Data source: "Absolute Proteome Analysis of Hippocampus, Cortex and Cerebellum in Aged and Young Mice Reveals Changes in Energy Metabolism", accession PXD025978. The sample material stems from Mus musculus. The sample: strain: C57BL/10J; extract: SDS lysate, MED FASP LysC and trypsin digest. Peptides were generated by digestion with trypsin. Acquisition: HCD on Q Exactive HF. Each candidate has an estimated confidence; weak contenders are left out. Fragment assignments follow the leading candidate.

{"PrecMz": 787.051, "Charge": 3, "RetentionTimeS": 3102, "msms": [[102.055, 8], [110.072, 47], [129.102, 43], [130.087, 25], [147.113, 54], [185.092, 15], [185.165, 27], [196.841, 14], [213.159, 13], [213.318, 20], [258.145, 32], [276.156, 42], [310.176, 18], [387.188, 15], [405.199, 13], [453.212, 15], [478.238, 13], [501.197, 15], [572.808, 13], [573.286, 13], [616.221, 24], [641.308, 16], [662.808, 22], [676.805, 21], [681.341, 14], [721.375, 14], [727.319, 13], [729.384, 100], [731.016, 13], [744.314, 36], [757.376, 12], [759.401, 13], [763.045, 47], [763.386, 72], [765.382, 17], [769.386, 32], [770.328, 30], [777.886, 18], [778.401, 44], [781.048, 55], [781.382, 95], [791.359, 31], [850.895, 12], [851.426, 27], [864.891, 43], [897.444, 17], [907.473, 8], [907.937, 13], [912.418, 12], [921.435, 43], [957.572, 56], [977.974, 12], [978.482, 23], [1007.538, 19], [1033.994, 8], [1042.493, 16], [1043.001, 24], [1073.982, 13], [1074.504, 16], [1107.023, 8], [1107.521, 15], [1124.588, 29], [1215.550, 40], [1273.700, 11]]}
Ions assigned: 147.113 (y1), 276.156 (y2), 405.199 (y3), 1007.538 (y8), 572.808 (y9 2+), 1073.982 (y17 2+), 213.159 (b2), 1215.550 (b10), 676.805 (b11 2+), 727.319 (b12 2+), 791.359 (b13 2+), 864.891 (b14 2+), 921.435 (b15 2+), 977.974 (b16 2+), 1042.493 (b17 2+), 1107.023 (b18 2+), 129.102 (y1-H2O), 130.087 (y1-NH3), 258.145 (y2-H2O), 387.188 (y3-H2O), 851.426 (b7-NH3), 912.418 (b15-H2O 2+), 1033.994 (b17-NH3 2+), 185.165 (a2), 781.048 (parent-H2O 3+), 781.382 (parent-NH3 3+), 102.055 (imm. E), 110.072 (imm. H), 978.482 (b16 2+ M+1), 1043.001 (b17 2+ M+1), 1107.521 (b18 2+ M+1)
Peptide call: VIQQRNEECDHTQFLIEEK [very high]
Modifications: none
Formula: C100H159N29O35S
Bond coverage: 10 of 18
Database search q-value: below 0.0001